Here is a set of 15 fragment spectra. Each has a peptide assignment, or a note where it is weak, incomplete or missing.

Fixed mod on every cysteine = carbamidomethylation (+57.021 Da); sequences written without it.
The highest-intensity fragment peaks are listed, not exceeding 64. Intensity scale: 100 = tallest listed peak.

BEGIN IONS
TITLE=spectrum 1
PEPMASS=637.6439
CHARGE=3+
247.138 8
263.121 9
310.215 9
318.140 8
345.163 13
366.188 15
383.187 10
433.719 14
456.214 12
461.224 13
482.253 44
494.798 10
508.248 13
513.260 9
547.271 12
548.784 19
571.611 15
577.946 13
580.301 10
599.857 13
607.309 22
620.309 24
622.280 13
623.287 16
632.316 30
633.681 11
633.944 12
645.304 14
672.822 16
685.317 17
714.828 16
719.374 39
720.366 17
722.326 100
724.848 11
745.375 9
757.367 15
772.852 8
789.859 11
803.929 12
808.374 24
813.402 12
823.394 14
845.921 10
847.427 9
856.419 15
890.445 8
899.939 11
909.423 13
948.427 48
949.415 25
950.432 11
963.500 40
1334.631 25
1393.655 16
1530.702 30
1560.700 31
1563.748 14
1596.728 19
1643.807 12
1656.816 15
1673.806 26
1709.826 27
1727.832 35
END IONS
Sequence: CHPLVDPEPFVALCEK
Certainty: 90%
What each peak is: 310.215 -> internal PLV, 433.719 -> y7++, 482.253 -> y8++, 607.309 -> b5, 620.309 -> y5, 672.822 -> b12-H2O++, 719.374 -> y6, 722.326 -> b6, 948.427 -> b8, 963.500 -> y8

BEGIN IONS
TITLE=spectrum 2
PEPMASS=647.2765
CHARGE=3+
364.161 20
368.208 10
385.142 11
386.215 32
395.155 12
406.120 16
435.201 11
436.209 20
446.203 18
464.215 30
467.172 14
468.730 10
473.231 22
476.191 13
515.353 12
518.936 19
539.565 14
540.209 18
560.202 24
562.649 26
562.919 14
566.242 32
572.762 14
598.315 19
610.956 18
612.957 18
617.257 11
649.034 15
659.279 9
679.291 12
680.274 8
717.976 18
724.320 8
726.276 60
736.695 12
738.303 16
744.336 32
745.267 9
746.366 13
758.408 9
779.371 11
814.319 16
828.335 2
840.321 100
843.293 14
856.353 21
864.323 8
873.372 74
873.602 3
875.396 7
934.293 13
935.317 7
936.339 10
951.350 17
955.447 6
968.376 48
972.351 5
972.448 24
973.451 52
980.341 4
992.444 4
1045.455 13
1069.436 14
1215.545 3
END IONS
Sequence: KWAEDNEVQNCMACGK
Certainty: 99%
What each peak is: 364.161 -> y3, 368.208 -> b3-H2O, 386.215 -> b3, 406.120 -> internal NCM, 435.201 -> y4, 566.242 -> y5, 726.276 -> y6, 744.336 -> b6, 840.321 -> y7, 856.353 -> b7-NH3, 873.372 -> b7, 951.350 -> y8-NH3, 968.376 -> y8, 972.448 -> b8

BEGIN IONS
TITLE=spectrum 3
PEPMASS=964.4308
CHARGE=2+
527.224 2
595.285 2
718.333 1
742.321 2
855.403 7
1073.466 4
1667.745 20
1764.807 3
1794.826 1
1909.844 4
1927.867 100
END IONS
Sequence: YPHESQLPEEWENNR
Certainty: 90%
What each peak is: 527.224 -> b4, 718.333 -> y5, 742.321 -> b6, 855.403 -> b7, 1073.466 -> y8, 1667.745 -> y13, 1764.807 -> y14, 1927.867 -> prec

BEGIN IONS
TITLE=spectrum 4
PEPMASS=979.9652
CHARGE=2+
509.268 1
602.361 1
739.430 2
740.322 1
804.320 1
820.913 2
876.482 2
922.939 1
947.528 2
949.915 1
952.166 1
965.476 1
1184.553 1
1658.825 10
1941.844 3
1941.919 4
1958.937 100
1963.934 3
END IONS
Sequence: DGQPLQEDEAHHIISGGR
Certainty: 90%
What each peak is: 602.361 -> y6, 739.430 -> y7, 820.913 -> y15-H2O++, 876.482 -> y8, 947.528 -> y9, 1658.825 -> y15, 1958.937 -> prec

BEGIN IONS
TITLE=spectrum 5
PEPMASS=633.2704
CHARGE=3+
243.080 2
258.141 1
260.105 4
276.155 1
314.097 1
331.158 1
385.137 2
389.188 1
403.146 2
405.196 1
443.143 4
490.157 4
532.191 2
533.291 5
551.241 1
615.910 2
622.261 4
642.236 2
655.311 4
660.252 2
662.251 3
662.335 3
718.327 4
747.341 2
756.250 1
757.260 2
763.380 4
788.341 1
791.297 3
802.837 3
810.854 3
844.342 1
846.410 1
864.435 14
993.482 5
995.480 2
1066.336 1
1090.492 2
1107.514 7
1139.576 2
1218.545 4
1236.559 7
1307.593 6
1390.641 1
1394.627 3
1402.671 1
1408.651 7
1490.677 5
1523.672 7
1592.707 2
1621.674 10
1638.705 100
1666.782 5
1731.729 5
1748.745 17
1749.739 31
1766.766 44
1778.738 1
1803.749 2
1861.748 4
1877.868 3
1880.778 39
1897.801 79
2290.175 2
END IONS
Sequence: M(ox)QEQEETMWRQEEK
Certainty: 85%
What each peak is: 258.141 -> y2-H2O, 276.155 -> y2, 405.196 -> y3, 662.251 -> b5, 747.341 -> y11++, 791.297 -> b6, 802.837 -> b12-H2O++, 1090.492 -> y8-NH3, 1107.514 -> y8, 1218.545 -> y9-H2O, 1236.559 -> y9, 1897.801 -> prec

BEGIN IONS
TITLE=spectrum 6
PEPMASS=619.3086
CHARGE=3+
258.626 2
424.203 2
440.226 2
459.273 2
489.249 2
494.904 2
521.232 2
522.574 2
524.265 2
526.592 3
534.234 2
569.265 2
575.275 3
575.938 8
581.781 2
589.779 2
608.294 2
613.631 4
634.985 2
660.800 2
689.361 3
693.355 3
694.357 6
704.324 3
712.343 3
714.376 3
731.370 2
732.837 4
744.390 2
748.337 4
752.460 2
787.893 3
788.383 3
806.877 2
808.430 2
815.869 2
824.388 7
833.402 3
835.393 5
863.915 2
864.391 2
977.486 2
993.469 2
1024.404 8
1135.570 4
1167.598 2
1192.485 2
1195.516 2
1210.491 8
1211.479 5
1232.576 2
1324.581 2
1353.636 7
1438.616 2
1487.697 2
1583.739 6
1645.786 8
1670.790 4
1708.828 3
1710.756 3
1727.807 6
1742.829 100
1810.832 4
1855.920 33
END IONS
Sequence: IPASQHTQNWSATWTK
Certainty: 90%
What each peak is: 440.226 -> y7++, 489.249 -> b9++, 613.631 -> prec-NH3+++, 693.355 -> y6, 977.486 -> b9, 993.469 -> y8, 1232.576 -> b11-H2O, 1487.697 -> y12, 1645.786 -> y14, 1742.829 -> y15, 1855.920 -> prec

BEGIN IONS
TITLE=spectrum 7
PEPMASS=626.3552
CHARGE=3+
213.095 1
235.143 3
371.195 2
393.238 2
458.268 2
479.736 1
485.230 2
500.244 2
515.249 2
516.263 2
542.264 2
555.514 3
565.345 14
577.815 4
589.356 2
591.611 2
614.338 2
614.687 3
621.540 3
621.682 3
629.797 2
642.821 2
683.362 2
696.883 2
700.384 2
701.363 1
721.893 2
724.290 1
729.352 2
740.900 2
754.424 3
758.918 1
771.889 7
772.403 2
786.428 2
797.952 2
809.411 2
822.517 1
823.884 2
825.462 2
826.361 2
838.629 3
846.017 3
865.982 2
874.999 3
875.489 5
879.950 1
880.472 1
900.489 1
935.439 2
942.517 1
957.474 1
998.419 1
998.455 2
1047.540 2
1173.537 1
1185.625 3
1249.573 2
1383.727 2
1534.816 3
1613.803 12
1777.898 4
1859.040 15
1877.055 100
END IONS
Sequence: KTLDEILENQKPALHK
Certainty: 90%
What each peak is: 458.268 -> b4, 565.345 -> y5, 683.362 -> b6-NH3, 696.883 -> b12-NH3++, 700.384 -> b6, 740.900 -> b13++, 758.918 -> y13-H2O++, 865.982 -> b15++, 942.517 -> b8, 1047.540 -> y9-NH3, 1534.816 -> y13, 1877.055 -> prec

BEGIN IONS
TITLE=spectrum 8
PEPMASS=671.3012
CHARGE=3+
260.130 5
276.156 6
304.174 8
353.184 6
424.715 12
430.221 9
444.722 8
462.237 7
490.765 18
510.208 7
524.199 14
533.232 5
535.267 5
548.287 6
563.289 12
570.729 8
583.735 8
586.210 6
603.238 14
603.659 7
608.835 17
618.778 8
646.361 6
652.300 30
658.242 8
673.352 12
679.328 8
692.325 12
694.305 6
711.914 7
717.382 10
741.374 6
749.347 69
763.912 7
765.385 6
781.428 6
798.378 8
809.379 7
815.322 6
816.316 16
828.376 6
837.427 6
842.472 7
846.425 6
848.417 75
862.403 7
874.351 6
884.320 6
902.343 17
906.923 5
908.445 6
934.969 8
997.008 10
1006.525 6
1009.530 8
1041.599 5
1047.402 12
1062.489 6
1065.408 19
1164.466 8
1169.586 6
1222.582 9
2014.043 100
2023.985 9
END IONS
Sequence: none found

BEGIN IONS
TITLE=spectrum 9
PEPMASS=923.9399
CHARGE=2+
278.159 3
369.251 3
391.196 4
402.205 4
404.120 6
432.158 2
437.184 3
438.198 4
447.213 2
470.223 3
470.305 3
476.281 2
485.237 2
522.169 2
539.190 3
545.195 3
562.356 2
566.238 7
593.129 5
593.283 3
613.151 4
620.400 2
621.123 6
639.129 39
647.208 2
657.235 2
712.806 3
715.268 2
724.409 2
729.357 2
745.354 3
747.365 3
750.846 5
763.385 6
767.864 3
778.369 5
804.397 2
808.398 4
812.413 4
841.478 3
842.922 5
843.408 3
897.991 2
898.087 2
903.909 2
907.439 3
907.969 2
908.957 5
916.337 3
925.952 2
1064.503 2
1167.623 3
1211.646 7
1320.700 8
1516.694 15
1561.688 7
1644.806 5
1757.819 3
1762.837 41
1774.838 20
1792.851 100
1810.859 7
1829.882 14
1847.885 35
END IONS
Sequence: none found

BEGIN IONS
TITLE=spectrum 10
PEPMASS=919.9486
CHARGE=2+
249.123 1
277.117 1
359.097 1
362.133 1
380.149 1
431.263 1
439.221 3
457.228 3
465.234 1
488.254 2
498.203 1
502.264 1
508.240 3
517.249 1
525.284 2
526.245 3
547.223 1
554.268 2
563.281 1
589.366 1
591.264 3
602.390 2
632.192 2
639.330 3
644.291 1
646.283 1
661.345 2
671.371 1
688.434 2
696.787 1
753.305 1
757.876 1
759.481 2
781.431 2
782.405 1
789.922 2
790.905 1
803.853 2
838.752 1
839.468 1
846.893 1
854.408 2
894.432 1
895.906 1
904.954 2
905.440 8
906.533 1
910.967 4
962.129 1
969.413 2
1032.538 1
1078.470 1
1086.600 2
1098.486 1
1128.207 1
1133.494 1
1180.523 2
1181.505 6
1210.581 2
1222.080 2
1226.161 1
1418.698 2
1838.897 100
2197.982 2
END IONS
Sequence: LTDWILQDGSADTFTR
Certainty: 55%
What each peak is: 854.408 -> y8, 969.413 -> y9, 1210.581 -> y11, 1838.897 -> prec

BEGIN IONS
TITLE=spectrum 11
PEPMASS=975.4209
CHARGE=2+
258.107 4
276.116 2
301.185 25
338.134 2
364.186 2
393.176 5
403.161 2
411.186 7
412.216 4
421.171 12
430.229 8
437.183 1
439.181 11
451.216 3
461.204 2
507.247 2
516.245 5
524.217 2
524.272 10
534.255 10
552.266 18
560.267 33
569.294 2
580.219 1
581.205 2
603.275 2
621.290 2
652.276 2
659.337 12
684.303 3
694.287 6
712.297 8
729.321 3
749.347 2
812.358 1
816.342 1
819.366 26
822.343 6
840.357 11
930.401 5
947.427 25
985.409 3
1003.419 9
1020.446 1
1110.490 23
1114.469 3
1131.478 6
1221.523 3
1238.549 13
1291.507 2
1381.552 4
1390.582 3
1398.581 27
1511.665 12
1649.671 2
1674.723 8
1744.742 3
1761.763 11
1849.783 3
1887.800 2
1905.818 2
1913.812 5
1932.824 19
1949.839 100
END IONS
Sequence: unidentified

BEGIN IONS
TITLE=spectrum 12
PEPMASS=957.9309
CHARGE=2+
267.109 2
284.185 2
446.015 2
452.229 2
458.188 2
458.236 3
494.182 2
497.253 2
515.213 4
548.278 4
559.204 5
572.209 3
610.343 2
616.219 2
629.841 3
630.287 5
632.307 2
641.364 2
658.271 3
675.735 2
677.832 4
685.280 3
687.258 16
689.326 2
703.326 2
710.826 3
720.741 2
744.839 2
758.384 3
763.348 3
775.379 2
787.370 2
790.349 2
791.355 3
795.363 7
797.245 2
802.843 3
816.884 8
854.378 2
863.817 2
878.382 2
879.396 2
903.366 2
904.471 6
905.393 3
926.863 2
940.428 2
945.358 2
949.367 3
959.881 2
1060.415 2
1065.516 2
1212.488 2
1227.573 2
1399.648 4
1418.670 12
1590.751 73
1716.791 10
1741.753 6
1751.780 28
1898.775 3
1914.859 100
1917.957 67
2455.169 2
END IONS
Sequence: none found

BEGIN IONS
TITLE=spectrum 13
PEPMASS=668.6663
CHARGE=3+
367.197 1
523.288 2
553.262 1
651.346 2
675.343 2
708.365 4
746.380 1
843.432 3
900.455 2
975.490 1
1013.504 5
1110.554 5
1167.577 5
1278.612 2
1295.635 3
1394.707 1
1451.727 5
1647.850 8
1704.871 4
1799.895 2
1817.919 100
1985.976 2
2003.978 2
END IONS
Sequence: no confident match

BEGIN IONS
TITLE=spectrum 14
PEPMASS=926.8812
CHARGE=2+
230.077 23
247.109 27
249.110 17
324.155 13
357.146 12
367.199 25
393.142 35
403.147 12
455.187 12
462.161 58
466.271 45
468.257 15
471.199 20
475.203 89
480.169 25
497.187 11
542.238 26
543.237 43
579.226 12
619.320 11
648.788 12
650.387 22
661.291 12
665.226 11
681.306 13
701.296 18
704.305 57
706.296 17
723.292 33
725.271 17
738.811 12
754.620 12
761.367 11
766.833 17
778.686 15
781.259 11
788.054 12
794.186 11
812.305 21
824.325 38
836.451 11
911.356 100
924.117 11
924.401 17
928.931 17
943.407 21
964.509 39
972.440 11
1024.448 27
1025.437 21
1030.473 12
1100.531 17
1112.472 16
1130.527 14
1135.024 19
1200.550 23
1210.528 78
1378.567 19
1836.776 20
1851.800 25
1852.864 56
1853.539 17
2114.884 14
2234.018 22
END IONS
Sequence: unknown

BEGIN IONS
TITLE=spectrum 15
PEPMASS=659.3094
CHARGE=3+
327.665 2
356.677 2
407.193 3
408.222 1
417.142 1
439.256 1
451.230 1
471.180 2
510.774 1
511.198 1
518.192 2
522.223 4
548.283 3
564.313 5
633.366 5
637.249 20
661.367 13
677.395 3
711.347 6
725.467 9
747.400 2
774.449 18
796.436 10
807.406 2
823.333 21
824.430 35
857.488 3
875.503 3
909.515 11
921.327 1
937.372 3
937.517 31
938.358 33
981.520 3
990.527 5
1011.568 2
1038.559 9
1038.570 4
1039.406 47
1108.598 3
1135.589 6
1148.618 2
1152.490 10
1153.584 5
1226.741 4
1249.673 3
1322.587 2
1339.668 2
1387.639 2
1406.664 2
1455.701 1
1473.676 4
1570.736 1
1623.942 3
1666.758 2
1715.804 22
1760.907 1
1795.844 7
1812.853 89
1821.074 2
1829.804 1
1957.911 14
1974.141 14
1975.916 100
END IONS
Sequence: unknown

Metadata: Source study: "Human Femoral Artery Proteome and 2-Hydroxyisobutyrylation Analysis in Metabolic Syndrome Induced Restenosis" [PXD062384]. Species sampled: Homo sapiens. Tissue ground in liquid nitrogen, lysed in Triton X-100 buffer with protease inhibitors, acetone precipitated, trypsin digested, reduced and alkylated, desalted on Strata X SPE; Khib peptide enrichment for the modification analysis; timsTOF Pro LC-MS/MS. The peptides come from proteins digested with trypsin. These spectra were measured on timsTOF Pro. Charge deconvolution was applied to those fragments whose charge was readable.